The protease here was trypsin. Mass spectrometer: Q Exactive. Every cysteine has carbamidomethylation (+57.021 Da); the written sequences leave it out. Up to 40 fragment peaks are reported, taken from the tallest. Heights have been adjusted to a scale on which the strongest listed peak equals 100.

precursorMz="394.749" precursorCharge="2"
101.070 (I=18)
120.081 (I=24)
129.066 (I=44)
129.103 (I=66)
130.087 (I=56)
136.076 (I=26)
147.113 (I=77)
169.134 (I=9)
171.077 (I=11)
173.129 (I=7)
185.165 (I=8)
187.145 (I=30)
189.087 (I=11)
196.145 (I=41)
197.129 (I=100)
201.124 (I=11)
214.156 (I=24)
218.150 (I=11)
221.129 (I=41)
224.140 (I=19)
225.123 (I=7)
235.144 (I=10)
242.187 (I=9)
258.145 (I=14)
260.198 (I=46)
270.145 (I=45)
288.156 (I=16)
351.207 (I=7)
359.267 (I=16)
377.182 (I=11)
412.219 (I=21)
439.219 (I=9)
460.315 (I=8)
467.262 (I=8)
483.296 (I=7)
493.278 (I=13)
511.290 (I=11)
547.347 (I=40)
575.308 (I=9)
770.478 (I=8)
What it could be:
1) QISTVLK, probability 0.99
Formula: C35H65N9O11; Theoretical neutral mass: 787.4804 Da; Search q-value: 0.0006; Observed mass: 787.483 Da
Marked peaks:
101.070 (I=18) a1
120.081 (I=24) ?
129.066 (I=44) ?
129.103 (I=66) y1-18
130.087 (I=56) y1-17
136.076 (I=26) ?
147.113 (I=77) y1
169.134 (I=9) ?
171.077 (I=11) ?
173.129 (I=7) ?
185.165 (I=8) ?
187.145 (I=30) ?
189.087 (I=11) ?
196.145 (I=41) ?
197.129 (I=100) ?
201.124 (I=11) ?
214.156 (I=24) a2
218.150 (I=11) ?
221.129 (I=41) ?
224.140 (I=19) b2-18
225.123 (I=7) b2-17
235.144 (I=10) ?
242.187 (I=9) y2-18
258.145 (I=14) ?
260.198 (I=46) y2
270.145 (I=45) internal STV-18
288.156 (I=16) internal STV
351.207 (I=7) ?
359.267 (I=16) y3
377.182 (I=11) ?
412.219 (I=21) b4-18
439.219 (I=9) ?
460.315 (I=8) y4
467.262 (I=8) ?
483.296 (I=7) ?
493.278 (I=13) ?
511.290 (I=11) b5-18
547.347 (I=40) y5
575.308 (I=9) ?
770.478 (I=8) ?